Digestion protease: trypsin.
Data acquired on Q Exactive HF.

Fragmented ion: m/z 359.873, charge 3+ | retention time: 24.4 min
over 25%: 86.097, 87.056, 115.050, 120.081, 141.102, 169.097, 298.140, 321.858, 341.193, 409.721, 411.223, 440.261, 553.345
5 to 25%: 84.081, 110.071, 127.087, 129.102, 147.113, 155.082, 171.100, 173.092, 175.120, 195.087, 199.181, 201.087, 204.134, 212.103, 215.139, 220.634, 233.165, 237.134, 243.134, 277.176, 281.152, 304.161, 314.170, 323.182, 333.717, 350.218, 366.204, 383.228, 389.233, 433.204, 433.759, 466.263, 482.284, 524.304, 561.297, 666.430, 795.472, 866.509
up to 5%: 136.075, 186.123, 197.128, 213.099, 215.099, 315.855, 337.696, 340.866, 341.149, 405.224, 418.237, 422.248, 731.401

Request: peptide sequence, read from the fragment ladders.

The precursor ion (m/z 359.873, charge 3+) has a neutral mass of 1076.597 Da.

Take water plus a proton (19.018) as the start and read the y series from the C-terminus:
y1 147.113: +128.095 = K
y2 204.134: +57.021 = G
y3 341.193: +137.059 = H
y4 440.261: +99.068 = V
y5 553.345: +113.084 = L/I
y6 666.430: +113.085 = L/I
y7 795.472: +129.042 = E
y8 866.509: +71.037 = A
What is left from the last y ion to MH+: 211.10 = maybe N + P; order not shown

b series | from N-terminus | start H+ (1.007):
b 115.050: +114.043 = a gap consistent with N, or G + G
b 212.103: +97.053 = P

Together the steps give <gap 114.043>PAELLVHGK, with each open stretch written as its mass. Mass does not tell L from I, so L stands for either.

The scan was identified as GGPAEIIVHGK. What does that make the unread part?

114.043: GG, 114.043 by calculation
The peptide's calculated mass is 1076.598 Da.

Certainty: very strong, 99%
Assignments:
- y1 +K, 147.11
- y2 +G, 204.13
- y3 +H, 341.19
- y3^2, 171.10
- y4 +V, 440.26
- y4^2, 220.63
- y5 +I, 553.35
- y5^2, 277.18
- y6 +I, 666.43
- y6^2, 333.72
- y7 +E, 795.47
- y8 +A, 866.51
- y8^2, 433.76
- y9^2 +P, 482.28
- y9^3, 321.86
- y10^3 +G, 340.87
- b2 +GG, 115.05
- b3 +P, 212.10
- y1-H2O, 129.10
- y2-H2O, 186.12
- y3-H2O, 323.18
- y4-H2O, 422.25
- y7-H2O^2, 389.23
- a2, 87.06
- GP-CO internal, 127.09
- PA-CO internal, 141.10
- GP internal, 155.08
- PA internal, 169.10
- AE-CO internal, 173.09
- HG internal, 195.09
- AE internal, 201.09
- EI-CO internal, 215.14
- VH internal, 237.13
- EI internal, 243.13
- PAE internal, 298.14
- AEI internal, 314.17
- IVH internal, 350.22
- PAEI internal, 411.22
- PAEII internal, 524.30
- immonium K-NH3, 84.08
- immonium L/I, 86.10
- immonium H, 110.07